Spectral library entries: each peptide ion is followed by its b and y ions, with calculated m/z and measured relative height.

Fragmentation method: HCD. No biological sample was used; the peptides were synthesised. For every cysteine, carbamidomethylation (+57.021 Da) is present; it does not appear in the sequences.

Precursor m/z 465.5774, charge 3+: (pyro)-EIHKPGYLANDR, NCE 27
    175.119: 250 [y1]
    225.123: 30 [b2]
    238.117: 30 [y4++]
    290.146: 40 [y2]
    294.659: 80 [y5++]
    322.679: 20 [b6++]
    362.182: 190 [b3]
    376.190: 20 [y6++]
    404.189: 310 [y3]
    453.227: 170 [y8++]
    460.753: 190 [b8++]
    475.226: 999 [y4]
    490.277: 110 [b4]
    496.272: 60 [b9++]
    517.275: 320 [y9++]
    585.804: 90 [y10++]
    588.310: 360 [y5]
    610.807: 150 [b11++]
    644.352: 40 [b6]
    751.373: 30 [y6]
    807.415: 120 [b7]
    808.395: 100 [y7]
    905.448: 90 [y8]
    920.499: 30 [b8]

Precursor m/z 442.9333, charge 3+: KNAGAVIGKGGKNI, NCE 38
    132.102: 166 [y1]
    243.145: 732 [b2]
    246.145: 200 [y2]
    308.692: 33 [y6++]
    314.182: 133 [b3]
    337.203: 133 [y7++]
    371.204: 67 [b4]
    374.240: 133 [y3]
    393.745: 100 [y8++]
    431.261: 133 [y4]
    442.241: 799 [b5]
    477.280: 67 [b11++]
    488.283: 433 [y5]
    541.309: 999 [b6]
    616.378: 166 [y6]
    654.393: 67 [b7]
    673.399: 899 [y7]
    711.415: 67 [b8]
    786.483: 400 [y8]
    839.510: 67 [b9]
    885.552: 67 [y9]
    953.553: 67 [b11]
    1013.610: 67 [y11]

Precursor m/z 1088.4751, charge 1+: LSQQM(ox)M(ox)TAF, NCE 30
    201.123: 90 [b2]
    329.182: 220 [b3]
    457.241: 839 [b4]
    485.206: 190 [y4]
    604.276: 999 [b5]
    632.242: 619 [y5]
    751.311: 230 [b6]
    760.300: 110 [y6]
    852.359: 240 [b7]
    888.359: 180 [y7]
    923.396: 250 [b8]

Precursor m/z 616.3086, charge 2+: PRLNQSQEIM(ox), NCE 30
    166.053: 979 [y1]
    254.161: 70 [b2]
    279.137: 440 [y2]
    305.177: 10 [b5++]
    348.693: 20 [b6++]
    367.245: 30 [b3]
    408.180: 30 [y3]
    412.722: 110 [b7++]
    477.244: 529 [b8++]
    481.288: 80 [b4]
    533.786: 50 [b9++]
    536.238: 20 [y4]
    609.347: 170 [b5]
    623.271: 20 [y5]
    696.379: 120 [b6]
    824.437: 310 [b7]
    953.480: 999 [b8]
    1066.564: 420 [b9]